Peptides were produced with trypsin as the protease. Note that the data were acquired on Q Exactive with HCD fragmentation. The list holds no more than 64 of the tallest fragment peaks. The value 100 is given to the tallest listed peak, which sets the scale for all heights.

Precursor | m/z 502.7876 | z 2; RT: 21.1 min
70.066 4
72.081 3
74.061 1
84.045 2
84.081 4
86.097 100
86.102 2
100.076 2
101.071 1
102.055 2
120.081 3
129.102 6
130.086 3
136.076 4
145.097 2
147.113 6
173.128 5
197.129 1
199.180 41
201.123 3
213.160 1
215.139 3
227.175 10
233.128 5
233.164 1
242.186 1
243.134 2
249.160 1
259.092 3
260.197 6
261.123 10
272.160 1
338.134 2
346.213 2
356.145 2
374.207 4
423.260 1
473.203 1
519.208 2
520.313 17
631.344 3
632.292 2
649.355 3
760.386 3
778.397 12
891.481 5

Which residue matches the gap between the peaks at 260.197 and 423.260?
A gap of 163.063 fits tyrosine (Y), residue mass 163.063.

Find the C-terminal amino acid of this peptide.
Lysine (K)

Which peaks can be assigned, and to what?
147.113 -> y1 | 260.197 -> y2 | 423.260 -> y3 | 520.313 -> y4 | 649.355 -> y5 | 778.397 -> y6 | 891.481 -> y7 | 227.175 -> b2 | 129.102 -> y1-H2O | 130.086 -> y1-NH3 | 242.186 -> y2-H2O | 631.344 -> y5-H2O | 760.386 -> y6-H2O | 199.180 -> a2 | 215.139 -> internal LE-CO | 233.128 -> internal PY-CO | 243.134 -> internal LE | 259.092 -> internal EE | 261.123 -> internal PY | 338.134 -> internal EEP-H2O | 356.145 -> internal EEP | 374.207 -> internal PYI | 519.208 -> internal EEPY | 70.066 -> imm. P | 84.045 -> imm. E-H2O | 84.081 -> imm. K-NH3 | 86.097 -> imm. L/I | 102.055 -> imm. E | 136.076 -> imm. Y

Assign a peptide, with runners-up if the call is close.
LLEEPYIK, probability 0.99

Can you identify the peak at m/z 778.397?
m/z 778.397 = y6; the last 6 residues (EEPYIK), charge 1+.

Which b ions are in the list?
b2.

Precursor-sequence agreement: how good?
m/z calculated: 502.7868. Resulting error: +1.6 ppm.

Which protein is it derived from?
Signal peptidase I (Cthe_0350, A3DCA9, Acetivibrio thermocellus), residues 127 to 134.